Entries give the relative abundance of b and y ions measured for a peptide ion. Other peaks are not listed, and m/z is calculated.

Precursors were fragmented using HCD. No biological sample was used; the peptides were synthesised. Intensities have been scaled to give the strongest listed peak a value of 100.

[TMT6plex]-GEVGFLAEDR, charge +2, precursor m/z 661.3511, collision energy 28
175.119[100] "y1+"
287.192[6] "b1+"
290.146[77] "y2+"
416.234[27] "b2+"
490.226[6] "y4+"
515.303[20] "b3+"
572.324[12] "b4+"
719.393[28] "b5+"
807.400[18] "y7+"
832.477[25] "b6+"
903.514[24] "b7+"
906.468[16] "y8+"
1032.556[61] "b8+"
1147.583[66] "b9+"

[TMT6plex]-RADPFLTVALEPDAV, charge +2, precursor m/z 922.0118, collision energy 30
118.086[1] "y1+"
189.123[5] "y2+"
304.150[4] "y3+"
386.271[3] "b1+"
401.203[83] "y4+"
457.308[2] "b2+"
515.798[18] "b7++"
530.246[5] "y5+"
565.332[34] "b8++"
572.335[78] "b3+"
600.851[96] "b9++"
657.393[41] "b10++"
714.367[1] "y7+"
721.914[100] "b11++"
770.440[5] "b12++"
816.457[3] "b5+"
827.954[38] "b13++"
863.472[14] "b14++"
929.541[8] "b6+"
1030.588[6] "b7+"
1129.657[8] "b8+"
1200.694[16] "b9+"
1271.688[2] "y12+"
1313.778[13] "b10+"
1442.820[45] "b11+"

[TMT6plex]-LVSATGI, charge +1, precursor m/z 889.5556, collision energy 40
290.171[2] "y3+"
343.254[100] "b1+"
442.323[62] "b2+"
529.355[55] "b3+"
600.392[37] "b4+"
701.440[23] "b5+"
758.461[15] "b6+"

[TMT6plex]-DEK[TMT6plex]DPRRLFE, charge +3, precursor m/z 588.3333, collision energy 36
409.238[100] "y6++"
473.766[26] "b4++"
817.468[4] "y6+"
946.525[16] "b4+"

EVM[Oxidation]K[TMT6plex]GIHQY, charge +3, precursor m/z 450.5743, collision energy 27
182.081[27] "y1+"
229.118[5] "b2+"
310.140[12] "y2+"
447.199[36] "y3+"
487.785[100] "y6++"
520.792[14] "b7++"
560.283[7] "y4+"
561.302[87] "y7++"
584.821[6] "b8++"
610.837[9] "y8++"
617.304[71] "y5+"

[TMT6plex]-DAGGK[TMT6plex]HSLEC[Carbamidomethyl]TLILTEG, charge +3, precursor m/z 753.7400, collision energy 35
205.082[13] "y2+"
306.130[25] "y3+"
345.197[44] "b1+"
416.234[6] "b2+"
419.214[4] "y4+"
444.271[15] "b5++"
473.256[4] "b3+"
512.801[50] "b6++"
530.277[6] "b4+"
556.317[44] "b7++"
612.859[40] "b8++"
677.380[88] "b9++"
757.395[48] "b10++"
807.919[88] "b11++"
864.461[100] "b12++"
865.471[19] "y13++"
887.535[2] "b5+"
921.003[29] "b13++"
977.545[4] "b14++"

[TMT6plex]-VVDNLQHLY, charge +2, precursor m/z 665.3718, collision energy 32
295.165[3] "y2+"
329.239[4] "b1+"
428.307[4] "b2+"
432.224[13] "y3+"
518.293[46] "b7++"
543.334[14] "b3+"
574.835[11] "b8++"
657.377[31] "b4+"
770.461[30] "b5+"
898.520[100] "b6+"
1035.578[4] "b7+"

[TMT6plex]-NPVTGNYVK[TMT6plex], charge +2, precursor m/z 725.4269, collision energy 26
344.213[100] "b1+"
376.276[31] "y1+"
441.266[5] "b2+"
475.344[10] "y2+"
540.334[19] "b3+"
553.824[14] "y8++"
638.407[7] "y3+"
641.382[13] "b4+"
698.403[4] "b5+"
752.450[5] "y4+"
809.472[17] "y5+"
812.446[6] "b6+"
910.520[20] "y6+"
975.510[7] "b7+"
1009.588[3] "y7+"
1074.578[11] "b8+"
1106.641[52] "y8+"

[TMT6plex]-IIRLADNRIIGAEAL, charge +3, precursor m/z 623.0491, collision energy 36
132.102[38] "y1+"
203.139[26] "y2+"
306.723[17] "b3++"
343.254[6] "b1+"
363.265[1] "b4++"
398.784[4] "b5++"
456.297[100] "b6++"
460.240[1] "y5+"
513.319[6] "b7++"
591.369[8] "b8++"
647.911[2] "b9++"
704.453[1] "b10++"
732.964[3] "b11++"
762.946[2] "y14++"
768.483[7] "b12++"
833.004[30] "b13++"
842.509[2] "y8+"
868.523[8] "b14++"
911.588[9] "b6+"
956.552[30] "y9+"
1071.579[1] "y10+"
1142.616[3] "y11+"
1255.700[3] "y12+"

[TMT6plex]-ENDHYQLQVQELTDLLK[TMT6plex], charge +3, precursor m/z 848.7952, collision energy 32
363.174[14] "b4++"
376.276[55] "y1+"
444.706[13] "b5++"
489.360[34] "y2+"
508.735[86] "b6++"
565.277[47] "b7++"
588.283[9] "b3+"
602.444[30] "y3+"
629.307[100] "b8++"
678.841[39] "b9++"
717.471[29] "y4+"
725.342[21] "b4+"
742.870[28] "b10++"
807.391[48] "b11++"
818.518[47] "y5+"
863.934[10] "b12++"
888.405[17] "b5+"
931.603[32] "y6+"
971.971[13] "b14++"
1016.464[16] "b6+"
1028.513[3] "b15++"
1060.645[23] "y7+"
1129.548[14] "b7+"
1188.704[27] "y8+"
1257.606[10] "b8+"
1287.772[15] "y9+"
1356.675[7] "b9+"
1528.915[6] "y11+"

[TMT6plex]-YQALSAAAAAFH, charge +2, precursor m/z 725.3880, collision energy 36
156.077[100] "y1+"
303.145[32] "y2+"
374.182[10] "y3+"
393.234[8] "b1+"
445.219[6] "y4+"
516.257[3] "y5+"
521.292[12] "b2+"
587.294[2] "y6+"
592.329[17] "b3+"
705.413[20] "b4+"
745.363[1] "y8+"
792.445[17] "b5+"
863.482[20] "b6+"
934.520[28] "b7+"
1005.557[25] "b8+"
1076.594[25] "b9+"
1147.631[19] "b10+"
1294.699[4] "b11+"